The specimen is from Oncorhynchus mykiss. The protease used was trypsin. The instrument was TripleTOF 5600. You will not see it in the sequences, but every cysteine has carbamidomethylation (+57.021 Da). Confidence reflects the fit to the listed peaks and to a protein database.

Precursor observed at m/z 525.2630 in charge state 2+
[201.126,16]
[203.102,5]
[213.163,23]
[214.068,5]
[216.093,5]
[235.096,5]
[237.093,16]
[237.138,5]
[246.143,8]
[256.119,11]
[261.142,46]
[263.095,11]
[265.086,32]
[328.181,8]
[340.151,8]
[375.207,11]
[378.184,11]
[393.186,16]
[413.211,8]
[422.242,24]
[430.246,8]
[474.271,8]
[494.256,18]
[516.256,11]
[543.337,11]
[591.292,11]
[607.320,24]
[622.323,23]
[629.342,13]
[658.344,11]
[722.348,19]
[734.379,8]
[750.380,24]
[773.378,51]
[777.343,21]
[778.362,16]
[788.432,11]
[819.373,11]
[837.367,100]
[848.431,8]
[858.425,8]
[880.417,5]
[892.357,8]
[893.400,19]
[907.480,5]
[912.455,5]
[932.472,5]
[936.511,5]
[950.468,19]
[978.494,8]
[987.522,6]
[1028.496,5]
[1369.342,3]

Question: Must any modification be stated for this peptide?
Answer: Yes, list oxidation on M7.

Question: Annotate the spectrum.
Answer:
- y7+, 837.367
- y7-CH4SO+, 773.378
- y5+, 607.320
- b2+, 213.163
- y6+, 722.348
- y8+, 950.468
- y3+, 393.186
- y7-H2O+, 819.373
- precursor-H2O++, 516.256
- b3+, 328.181

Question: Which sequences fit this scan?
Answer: {"VLDDLTM(+15.99)AR": 0.90}

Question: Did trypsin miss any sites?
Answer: No missed cleavages.